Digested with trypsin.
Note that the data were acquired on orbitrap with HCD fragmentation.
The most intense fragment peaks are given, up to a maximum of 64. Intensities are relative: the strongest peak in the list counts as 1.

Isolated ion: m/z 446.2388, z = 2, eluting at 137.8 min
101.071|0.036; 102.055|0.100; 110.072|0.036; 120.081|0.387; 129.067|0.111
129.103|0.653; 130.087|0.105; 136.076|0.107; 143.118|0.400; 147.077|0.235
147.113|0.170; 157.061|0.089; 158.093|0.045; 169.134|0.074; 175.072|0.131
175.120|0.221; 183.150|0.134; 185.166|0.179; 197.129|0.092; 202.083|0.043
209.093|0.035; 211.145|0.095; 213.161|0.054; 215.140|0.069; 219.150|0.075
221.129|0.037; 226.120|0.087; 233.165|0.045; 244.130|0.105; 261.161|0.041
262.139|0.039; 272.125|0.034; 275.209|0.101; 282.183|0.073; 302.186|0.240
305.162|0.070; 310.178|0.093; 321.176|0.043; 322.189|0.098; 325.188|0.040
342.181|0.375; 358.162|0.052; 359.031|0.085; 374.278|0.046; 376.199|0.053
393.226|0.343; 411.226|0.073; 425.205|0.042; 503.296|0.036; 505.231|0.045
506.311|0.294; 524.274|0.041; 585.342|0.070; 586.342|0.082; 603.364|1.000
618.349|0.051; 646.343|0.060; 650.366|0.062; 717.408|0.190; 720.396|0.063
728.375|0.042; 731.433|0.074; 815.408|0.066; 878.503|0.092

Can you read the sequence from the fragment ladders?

Precursor (2+) at m/z 446.2388: neutral mass 890.463 Da.

y series | from C-terminus | start H2O + H+ (19.018):
y1 175.120: +156.102 = R
y2 322.189: +147.069 = F
y3 393.226: +71.037 = A
y4 506.311: +113.085 = L/I
y5 603.364: +97.053 = P
y6 717.408: +114.044 = N
From: last y ion; to: whole peptide (MH+); difference: 174.06 = a gap (could be A + C, or S + S, in either order)

From these steps alone: [gap 174.06]NPLAFR. I and L are not distinguished.

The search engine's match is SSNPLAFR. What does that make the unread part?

SS weighs 174.064, for the gap of 174.06.
Its calculated mass is 890.461 Da, and the precursor gives 890.463.

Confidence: 99%
Fragment matches: 175.120 = y1, 322.189 = y2, 393.226 = y3, 506.311 = y4, 603.364 = y5, 302.186 = y5^2, 717.408 = y6, 175.072 = b2, 158.093 = y1-NH3, 305.162 = y2-NH3, 376.199 = y3-NH3, 586.342 = y5-NH3, 157.061 = b2-H2O, 147.077 = a2, 183.150 = int(PL-CO), 202.083 = int(SN), 211.145 = int(PL), 282.183 = int(PLA), 325.188 = int(NPL), 120.081 = immonium F